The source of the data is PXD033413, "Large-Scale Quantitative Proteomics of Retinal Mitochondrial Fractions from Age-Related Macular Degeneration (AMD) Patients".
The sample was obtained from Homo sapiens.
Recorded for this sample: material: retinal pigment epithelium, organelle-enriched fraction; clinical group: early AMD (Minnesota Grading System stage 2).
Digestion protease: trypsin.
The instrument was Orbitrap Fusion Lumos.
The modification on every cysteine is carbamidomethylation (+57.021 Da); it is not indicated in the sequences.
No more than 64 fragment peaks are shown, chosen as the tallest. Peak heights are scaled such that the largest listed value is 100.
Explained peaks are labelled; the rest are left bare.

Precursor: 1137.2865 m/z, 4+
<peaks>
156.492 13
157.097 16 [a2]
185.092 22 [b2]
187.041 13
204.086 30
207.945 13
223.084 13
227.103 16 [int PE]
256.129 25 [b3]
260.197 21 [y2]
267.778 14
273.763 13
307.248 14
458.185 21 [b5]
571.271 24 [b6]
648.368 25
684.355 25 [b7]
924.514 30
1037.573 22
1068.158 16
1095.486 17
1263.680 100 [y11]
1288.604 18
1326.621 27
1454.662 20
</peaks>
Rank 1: SPASDLLSFDSNKIESEEVYHGTM[+15.9949]EEDKQPEIYLTATDLK, probability 0.90
Elemental formula: C197H305N47O74S
Monoisotopic mass: 4545.1269 Da
Backbone bonds with an ion: 7 of 39
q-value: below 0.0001
Organism: Homo sapiens